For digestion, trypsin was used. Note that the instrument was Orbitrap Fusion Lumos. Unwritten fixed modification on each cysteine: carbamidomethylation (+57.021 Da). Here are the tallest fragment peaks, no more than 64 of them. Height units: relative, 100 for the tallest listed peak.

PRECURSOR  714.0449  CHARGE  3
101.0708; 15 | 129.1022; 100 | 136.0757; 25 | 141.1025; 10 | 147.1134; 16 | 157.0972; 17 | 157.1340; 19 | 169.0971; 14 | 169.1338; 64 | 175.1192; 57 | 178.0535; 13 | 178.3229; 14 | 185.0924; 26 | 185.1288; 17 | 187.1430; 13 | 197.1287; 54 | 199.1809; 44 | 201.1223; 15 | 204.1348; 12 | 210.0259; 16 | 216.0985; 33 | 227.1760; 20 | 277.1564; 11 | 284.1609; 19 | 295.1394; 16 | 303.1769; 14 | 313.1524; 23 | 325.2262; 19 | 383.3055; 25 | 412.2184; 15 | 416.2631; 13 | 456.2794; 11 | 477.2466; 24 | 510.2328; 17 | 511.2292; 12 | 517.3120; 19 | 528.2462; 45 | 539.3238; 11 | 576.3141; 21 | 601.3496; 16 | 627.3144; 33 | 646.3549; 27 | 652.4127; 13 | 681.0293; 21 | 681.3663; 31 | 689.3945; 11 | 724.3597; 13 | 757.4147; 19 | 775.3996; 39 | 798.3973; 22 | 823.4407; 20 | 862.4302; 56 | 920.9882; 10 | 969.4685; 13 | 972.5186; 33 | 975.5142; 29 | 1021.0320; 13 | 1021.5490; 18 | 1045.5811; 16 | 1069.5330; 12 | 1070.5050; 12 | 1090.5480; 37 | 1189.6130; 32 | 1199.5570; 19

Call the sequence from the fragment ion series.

The precursor has m/z 714.0449 and charge 3+, which gives a neutral mass of 2139.113 Da.

y series (read from the C-terminus; start 19.018, water plus a proton):
y1 175.1192: +156.1014 = R
y2 303.1769: +128.0577 = Q
y3 416.2631: +113.0862 = L/I
y4 517.3120: +101.0489 = T
y5 646.3549: +129.0429 = E
y6 775.3996: +129.0447 = E
y7 862.4302: +87.0306 = S
y8 975.5142: +113.0840 = L/I
y9 1090.5480: +115.0338 = D
y10 1189.6130: +99.0650 = V
Difference between MH+ and the last y ion: 950.51 = an unread stretch

Starting from a proton (1.007), the b series reads from the N-terminus:
b2 197.1287: +196.1214 = possibly P + V (order not shown)
b3 284.1609: +87.0322 = S
b4 412.2184: +128.0575 = Q
b6 627.3144: +215.0960 = possibly N + T, or Q + S (order not shown)
b7 724.3597: +97.0453 = P
b8 823.4407: +99.0810 = V

Joining the ladders at b 823.4407 and y 1189.6130: 128.07 = K

From these steps alone: {196.1214}SQ{215.0960}PVKVDLSEETLQR. I and L are not distinguished.

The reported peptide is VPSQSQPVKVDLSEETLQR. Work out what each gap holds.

The gap of 196.1214 is VP, calculated 196.121.
The gap of 215.0960 is SQ, calculated 215.091.
The whole peptide comes to 2139.117 Da, against 2139.113 measured.

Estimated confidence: 99%
Fragment annotation: 169.13 a2; 175.12 y1; 862.43 y7; 197.13 b2; 528.25 int PSQSQ; 775.40 y6; 1090.55 y9; 216.10 int SQ; 972.52 y17++; 627.31 b6; 1189.61 y10; 681.37 y18+++ M+1; 975.51 y8; 646.35 y5; 185.09 int PS; 313.15 int PSQ; 681.03 y18+++; 823.44 b8; 757.41 y13++; 284.16 b3; 517.31 y4; 325.23 int PVK; 157.10 int PS-CO; 295.14 int PSQ-H2O; 101.07 Q immonium; 201.12 int LS; 412.22 b4; 303.18 y2; 416.26 y3; 1021.03 y18++; 724.36 b7; 539.32 int PVKVD